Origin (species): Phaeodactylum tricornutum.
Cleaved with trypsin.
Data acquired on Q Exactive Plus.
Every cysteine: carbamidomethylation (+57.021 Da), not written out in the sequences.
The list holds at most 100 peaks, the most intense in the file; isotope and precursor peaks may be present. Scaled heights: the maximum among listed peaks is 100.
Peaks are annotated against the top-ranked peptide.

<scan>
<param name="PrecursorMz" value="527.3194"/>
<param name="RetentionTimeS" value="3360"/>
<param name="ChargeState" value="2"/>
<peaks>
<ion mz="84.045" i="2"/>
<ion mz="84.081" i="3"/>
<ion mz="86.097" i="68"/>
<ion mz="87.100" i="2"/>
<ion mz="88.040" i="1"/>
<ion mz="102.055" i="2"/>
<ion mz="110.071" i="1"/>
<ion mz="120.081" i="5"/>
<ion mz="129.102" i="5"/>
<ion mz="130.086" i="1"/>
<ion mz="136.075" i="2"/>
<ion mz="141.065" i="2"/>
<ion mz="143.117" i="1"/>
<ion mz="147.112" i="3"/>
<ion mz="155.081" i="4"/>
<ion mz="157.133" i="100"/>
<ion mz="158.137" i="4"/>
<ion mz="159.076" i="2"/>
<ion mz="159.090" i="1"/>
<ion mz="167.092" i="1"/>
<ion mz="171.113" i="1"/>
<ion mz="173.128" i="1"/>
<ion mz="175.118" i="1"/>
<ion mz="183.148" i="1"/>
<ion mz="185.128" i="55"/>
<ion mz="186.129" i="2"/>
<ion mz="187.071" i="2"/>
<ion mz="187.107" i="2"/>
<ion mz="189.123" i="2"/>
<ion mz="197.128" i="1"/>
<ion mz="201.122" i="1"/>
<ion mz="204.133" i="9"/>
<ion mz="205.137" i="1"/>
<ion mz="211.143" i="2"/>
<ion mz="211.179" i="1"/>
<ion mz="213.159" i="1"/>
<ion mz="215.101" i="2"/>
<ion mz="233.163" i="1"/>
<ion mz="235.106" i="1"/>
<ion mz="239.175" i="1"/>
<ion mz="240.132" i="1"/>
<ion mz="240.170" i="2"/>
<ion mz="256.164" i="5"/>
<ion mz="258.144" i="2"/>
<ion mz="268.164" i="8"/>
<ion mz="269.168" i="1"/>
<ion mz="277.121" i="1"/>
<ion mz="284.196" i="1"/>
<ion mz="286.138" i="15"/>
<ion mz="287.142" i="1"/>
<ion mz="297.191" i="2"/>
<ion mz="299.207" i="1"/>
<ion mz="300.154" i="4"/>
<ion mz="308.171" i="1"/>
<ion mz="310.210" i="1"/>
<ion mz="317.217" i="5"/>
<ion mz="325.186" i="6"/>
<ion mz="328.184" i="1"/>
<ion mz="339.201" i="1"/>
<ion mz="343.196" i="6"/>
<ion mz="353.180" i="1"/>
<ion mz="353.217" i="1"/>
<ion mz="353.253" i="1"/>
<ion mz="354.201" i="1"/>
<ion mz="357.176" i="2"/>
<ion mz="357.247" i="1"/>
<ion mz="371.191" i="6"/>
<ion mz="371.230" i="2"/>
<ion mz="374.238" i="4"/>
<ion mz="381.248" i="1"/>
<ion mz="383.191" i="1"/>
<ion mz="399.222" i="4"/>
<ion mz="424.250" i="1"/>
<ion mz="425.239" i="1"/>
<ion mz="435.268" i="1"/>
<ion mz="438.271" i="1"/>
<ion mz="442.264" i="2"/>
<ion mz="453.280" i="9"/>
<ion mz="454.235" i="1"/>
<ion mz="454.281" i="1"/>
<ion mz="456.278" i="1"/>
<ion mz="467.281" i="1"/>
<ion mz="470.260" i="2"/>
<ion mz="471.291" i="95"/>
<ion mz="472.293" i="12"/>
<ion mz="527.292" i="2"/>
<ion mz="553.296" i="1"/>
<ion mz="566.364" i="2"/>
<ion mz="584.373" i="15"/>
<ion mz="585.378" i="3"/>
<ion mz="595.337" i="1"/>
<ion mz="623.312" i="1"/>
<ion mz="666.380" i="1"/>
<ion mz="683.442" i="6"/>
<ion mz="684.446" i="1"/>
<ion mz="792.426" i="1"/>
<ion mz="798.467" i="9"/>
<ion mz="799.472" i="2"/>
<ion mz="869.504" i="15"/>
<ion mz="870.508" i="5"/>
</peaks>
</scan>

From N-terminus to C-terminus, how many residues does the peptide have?
Residues: 11.

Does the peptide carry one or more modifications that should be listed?
Modifications to report: none.

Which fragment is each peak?
y_1 +K 147.112 | y_2 +G 204.133 | y_3 +L 317.217 | y_4 +G 374.238 | y_5 +P 471.291 | y_6 +I 584.373 | y_7 +V 683.442 | y_8 +D 798.467 | y_9 +A 869.504 | b_2 +AL 185.128 | b_3 +A 256.164 | b_4 +D 371.191 | b_5 +V 470.260 | y_1-H2O 129.102 | y_1-NH3 130.086 | y_2-NH3 187.107 | y_3-H2O 299.207 | b_4-H2O 353.180 | a_2 157.133 | a_4 343.196 | a_5 442.264 | int. GL-CO 143.117 | int. PG 155.081 | int. AD-CO 159.076 | int. GL 171.113 | int. IP-CO 183.148 | int. AD 187.071 | int. IP 211.143 | int. VI 213.159 | int. DV 215.101 | int. IPG 268.164 | int. ADV 286.138 | int. LAD 300.154 | int. VIP 310.210 | int. PGLG 325.186 | int. DVI 328.184 | int. IPGL 381.248 | int. LADV 399.222 | int. DVIP 425.239 | immonium K-NH3 84.081 | immonium L/I 86.097 | immonium D 88.040 | immonium L/I iso1 87.100 | a_2 iso1 158.137 | b_2 iso1 186.129 | y_2 iso1 205.137 | int. IPG iso1 269.168 | int. ADV iso1 287.142 | y_5 iso1 472.293 | y_6 iso1 585.378 | y_7 iso1 684.446 | y_8 iso1 799.472 | y_9 iso1 870.508

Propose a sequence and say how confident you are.
ALADVIPGLGK (prob. 99%)

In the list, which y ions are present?
y1, y2, y3, y4, y5, y6, y7, y8 and y9.

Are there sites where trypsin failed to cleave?
No missed sites.

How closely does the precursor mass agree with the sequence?
The mass error is +1.2 ppm, as the calculated m/z is 527.3188.